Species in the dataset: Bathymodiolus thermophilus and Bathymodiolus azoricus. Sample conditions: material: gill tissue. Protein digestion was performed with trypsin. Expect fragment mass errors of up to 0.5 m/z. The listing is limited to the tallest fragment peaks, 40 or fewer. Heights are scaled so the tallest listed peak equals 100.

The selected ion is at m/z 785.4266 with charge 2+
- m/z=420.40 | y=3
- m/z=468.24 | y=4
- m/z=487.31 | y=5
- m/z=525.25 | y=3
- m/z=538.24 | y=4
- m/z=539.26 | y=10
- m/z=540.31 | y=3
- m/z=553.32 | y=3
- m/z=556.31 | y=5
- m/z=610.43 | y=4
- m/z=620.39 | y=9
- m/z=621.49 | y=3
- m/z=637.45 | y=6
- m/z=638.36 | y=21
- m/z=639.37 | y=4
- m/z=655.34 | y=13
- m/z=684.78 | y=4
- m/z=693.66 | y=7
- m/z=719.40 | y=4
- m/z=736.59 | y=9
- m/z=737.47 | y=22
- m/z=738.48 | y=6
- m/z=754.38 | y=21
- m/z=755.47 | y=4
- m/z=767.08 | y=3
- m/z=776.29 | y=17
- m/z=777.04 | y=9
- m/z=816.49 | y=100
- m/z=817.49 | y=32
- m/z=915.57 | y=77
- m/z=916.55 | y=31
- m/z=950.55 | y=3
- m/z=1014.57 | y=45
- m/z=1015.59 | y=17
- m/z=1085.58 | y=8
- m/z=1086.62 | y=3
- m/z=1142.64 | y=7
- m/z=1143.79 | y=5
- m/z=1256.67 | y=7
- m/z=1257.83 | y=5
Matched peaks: 620.39 y6, 719.40 y7, 816.49 y8, 915.57 y9, 1014.57 y10, 1085.58 y11, 1142.64 y12, 1256.67 y13, 556.31 b6, 655.34 b7, 754.38 b8, 950.55 b10, 468.24 b5-NH3, 538.24 b6-H2O, 539.26 b6-NH3, 637.45 b7-H2O, 638.36 b7-NH3, 737.47 b8-NH3, 776.29 parent-H2O++, 540.31 b6-NH3 iso1, 621.49 y6 iso1, 639.37 b7-NH3 iso1, 738.48 b8-NH3 iso1, 755.47 b8 iso1, 817.49 y8 iso1, 916.55 y9 iso1, 1015.59 y10 iso1, 1086.62 y11 iso1, 1143.79 y12 iso1, 1257.83 y13 iso1
Peptide candidates:
  IAENGAVVPVTVDASK	confident
Modified residues: none
Molecular formula: C68H116N18O24
Mass error: -1.5 ppm
Matched intensity: 91%
Observed mass: 1568.839 Da
Residues whose order the peaks leave open: I1-E3, T11-K16